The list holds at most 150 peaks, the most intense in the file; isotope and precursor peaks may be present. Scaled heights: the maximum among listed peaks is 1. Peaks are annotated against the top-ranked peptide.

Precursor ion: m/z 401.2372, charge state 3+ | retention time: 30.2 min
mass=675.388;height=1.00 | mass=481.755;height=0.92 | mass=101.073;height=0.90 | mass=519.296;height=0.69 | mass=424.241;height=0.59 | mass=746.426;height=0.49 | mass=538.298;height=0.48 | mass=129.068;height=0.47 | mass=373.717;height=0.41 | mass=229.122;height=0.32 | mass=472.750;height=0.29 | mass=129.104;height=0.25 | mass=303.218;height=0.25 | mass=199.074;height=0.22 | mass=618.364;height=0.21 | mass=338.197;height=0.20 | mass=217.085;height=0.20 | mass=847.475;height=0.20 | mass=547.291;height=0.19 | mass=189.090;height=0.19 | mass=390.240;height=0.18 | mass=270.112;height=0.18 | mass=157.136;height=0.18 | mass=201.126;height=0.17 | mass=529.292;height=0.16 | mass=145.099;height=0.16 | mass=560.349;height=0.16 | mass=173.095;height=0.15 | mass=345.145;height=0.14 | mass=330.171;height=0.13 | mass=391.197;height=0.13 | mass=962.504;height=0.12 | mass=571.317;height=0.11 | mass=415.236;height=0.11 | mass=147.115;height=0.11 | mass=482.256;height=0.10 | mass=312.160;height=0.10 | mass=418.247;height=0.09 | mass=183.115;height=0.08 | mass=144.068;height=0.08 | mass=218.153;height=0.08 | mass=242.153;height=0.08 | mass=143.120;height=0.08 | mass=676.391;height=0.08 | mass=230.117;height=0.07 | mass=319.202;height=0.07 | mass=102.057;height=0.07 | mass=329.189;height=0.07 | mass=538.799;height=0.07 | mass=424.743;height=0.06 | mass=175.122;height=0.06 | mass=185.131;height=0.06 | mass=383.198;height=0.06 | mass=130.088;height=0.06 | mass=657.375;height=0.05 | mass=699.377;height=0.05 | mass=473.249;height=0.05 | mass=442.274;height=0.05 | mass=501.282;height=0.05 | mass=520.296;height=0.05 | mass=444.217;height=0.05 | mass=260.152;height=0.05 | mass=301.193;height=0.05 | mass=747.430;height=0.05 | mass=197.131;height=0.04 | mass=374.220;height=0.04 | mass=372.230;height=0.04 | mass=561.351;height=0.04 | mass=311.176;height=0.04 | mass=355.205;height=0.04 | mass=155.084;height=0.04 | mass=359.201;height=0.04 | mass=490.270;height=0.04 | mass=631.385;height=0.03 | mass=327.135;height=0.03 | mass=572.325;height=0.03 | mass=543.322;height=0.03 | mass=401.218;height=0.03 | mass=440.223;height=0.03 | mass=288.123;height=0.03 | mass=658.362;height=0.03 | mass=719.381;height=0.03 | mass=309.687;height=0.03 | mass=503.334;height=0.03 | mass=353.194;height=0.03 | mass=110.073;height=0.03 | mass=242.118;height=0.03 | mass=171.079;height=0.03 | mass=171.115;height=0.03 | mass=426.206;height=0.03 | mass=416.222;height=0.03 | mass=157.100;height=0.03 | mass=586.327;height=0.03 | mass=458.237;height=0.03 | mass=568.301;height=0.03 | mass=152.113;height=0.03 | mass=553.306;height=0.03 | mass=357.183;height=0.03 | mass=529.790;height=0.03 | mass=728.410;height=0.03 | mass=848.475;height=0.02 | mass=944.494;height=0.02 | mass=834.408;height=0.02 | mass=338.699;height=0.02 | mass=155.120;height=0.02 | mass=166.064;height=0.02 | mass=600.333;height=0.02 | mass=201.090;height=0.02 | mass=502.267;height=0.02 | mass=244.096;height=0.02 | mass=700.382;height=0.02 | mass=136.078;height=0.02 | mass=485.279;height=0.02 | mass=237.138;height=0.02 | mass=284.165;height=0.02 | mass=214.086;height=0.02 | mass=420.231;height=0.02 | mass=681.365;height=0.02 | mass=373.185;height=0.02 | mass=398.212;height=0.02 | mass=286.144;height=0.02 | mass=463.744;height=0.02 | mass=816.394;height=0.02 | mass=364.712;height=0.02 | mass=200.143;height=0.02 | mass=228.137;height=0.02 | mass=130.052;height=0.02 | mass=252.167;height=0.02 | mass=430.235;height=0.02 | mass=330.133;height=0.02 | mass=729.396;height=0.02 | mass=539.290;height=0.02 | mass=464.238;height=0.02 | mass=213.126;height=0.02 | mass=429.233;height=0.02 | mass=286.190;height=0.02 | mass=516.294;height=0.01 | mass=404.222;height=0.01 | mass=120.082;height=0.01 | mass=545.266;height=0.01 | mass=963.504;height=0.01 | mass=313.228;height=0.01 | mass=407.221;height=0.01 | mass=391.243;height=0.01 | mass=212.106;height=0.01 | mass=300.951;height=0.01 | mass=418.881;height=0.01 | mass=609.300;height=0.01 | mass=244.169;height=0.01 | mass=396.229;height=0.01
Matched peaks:
147.115 y1
218.153 y2
319.202 y3
390.240 y4
252.167 y5²⁺
560.349 y6
631.385 y7
313.228 b3
442.274 b4
571.317 b5
699.377 b7
129.104 y1-H2O
130.088 y1-NH3
200.143 y2-H2O
201.126 y2-NH3
301.193 y3-H2O
372.230 y4-H2O
543.322 y6-NH3
213.126 b4-NH3²⁺
553.306 b5-H2O
681.365 b7-H2O
519.296 b11-H2O²⁺
102.057 imm E
391.243 y4+i
561.351 y6+i
572.325 b5+i
700.382 b7+i
Interpretation: KIAEEAGLATAK (0.90)
Monoisotopic mass: 1200.6714 Da; Bonds covered: 9 of 11; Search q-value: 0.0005; Protein's organism: Carnobacterium divergens; Neutral mass: 1200.690 Da; Order not fixed by the main ion series: K1-A3
Looks chimeric with: GALDTAGVTDRK (3+), giving b2 129.068, b3 242.153, y2 303.218, b4 357.183, y3 418.247, y5 618.364, y6 675.388, y7 746.426, y8 847.475, y9 962.504

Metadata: The sample: material: bacterial cells; medium: meat simulation medium; time: exponential growth phase. Enzyme used for proteolysis: trypsin. Which instrument and fragmentation? Q Exactive HF-X and HCD.